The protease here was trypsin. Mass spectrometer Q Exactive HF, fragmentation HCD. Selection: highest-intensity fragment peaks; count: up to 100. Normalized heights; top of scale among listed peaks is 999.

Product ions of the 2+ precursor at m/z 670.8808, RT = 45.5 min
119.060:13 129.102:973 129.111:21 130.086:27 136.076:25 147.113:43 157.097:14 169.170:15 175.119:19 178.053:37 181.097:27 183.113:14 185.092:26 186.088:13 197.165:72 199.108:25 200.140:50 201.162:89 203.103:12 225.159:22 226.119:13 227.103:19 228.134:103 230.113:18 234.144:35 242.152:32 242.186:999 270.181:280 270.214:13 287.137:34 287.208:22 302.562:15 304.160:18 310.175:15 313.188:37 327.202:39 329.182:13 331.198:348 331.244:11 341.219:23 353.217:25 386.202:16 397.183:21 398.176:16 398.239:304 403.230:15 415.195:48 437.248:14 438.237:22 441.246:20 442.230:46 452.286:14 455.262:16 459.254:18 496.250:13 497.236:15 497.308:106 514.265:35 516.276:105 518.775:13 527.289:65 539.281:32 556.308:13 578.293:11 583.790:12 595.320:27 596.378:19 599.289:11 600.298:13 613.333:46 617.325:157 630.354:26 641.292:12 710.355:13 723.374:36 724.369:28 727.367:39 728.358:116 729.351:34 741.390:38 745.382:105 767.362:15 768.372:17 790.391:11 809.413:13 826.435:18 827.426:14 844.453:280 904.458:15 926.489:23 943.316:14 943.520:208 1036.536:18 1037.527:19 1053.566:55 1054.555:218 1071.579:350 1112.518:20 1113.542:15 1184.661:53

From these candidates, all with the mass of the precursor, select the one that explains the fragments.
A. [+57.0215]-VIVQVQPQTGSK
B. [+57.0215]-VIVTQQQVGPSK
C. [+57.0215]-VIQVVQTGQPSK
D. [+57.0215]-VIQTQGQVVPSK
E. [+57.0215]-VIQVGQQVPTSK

Chosen: C ([+57.0215]-VIQVVQTGQPSK).

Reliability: 85%
Interpreted peaks: 147.11 y1; 234.14 y2; 331.20 y3; 459.25 y4; 516.28 y5; 617.33 y6; 745.38 y7; 844.45 y8; 943.52 y9; 1071.58 y10; 1184.66 y11; 157.10 b1; 270.18 b2; 398.24 b3; 497.31 b4; 596.38 b5; 130.09 y1-NH3; 313.19 y3-H2O; 441.25 y4-H2O; 442.23 y4-NH3; 600.30 y6-NH3; 727.37 y7-H2O; 728.36 y7-NH3; 826.44 y8-H2O; 827.43 y8-NH3; 926.49 y9-NH3; 1053.57 y10-H2O; 1054.56 y10-NH3; 527.29 y10-H2O++; 129.10 a1; 242.19 a2; 185.09 int. PS; 186.09 int. GQ; 200.14 int. QV-CO; 226.12 int. QP; 228.13 int. QV; 230.11 int. QT; 287.14 int. QTG; 327.20 int. QVV; 329.18 int. VQT; 341.22 int. IQV; 386.20 int. VQTG; 415.20 int. QTGQ; 455.26 int. QVVQ